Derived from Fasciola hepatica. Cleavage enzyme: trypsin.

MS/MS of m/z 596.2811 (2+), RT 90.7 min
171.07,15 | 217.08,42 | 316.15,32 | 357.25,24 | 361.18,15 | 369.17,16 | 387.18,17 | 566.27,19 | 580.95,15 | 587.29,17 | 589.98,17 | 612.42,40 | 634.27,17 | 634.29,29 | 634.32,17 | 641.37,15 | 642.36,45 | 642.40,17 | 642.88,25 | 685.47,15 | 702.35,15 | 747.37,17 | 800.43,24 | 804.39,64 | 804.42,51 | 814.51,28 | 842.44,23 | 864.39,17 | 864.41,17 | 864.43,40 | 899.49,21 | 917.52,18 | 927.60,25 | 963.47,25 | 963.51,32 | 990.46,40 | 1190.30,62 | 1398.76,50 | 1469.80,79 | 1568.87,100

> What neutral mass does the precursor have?
1190.548 Da; that is (m/z − 1.00728) times 2.

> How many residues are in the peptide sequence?
Number of residues: 10.

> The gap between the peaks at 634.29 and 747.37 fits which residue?
The gap amounts to 113.08; the matching residue is leucine or isoleucine (L/I) at residue mass 113.08.

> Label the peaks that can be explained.
- 361.18: y3 +GER
- 634.29: y5 +SW
- 747.37: y6 +L
- 804.39: y7 +G
- 990.46: y8 +W
- 587.29: p-18^2

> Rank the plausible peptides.
NSWGLSWGER, 99%

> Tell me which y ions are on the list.
y3, y5, y6, y7 and y8.

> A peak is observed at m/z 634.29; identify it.
The m/z 634.29 peak is y5, meaning the last 5 residues (SWGER), charge 1+.

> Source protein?
Cathepsin L protein (Q6R018), residues 289 to 298; it is shared, with other genes numbering 13.

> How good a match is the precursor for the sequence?
The m/z should be 596.2807 in theory, so the error is +0.7 ppm.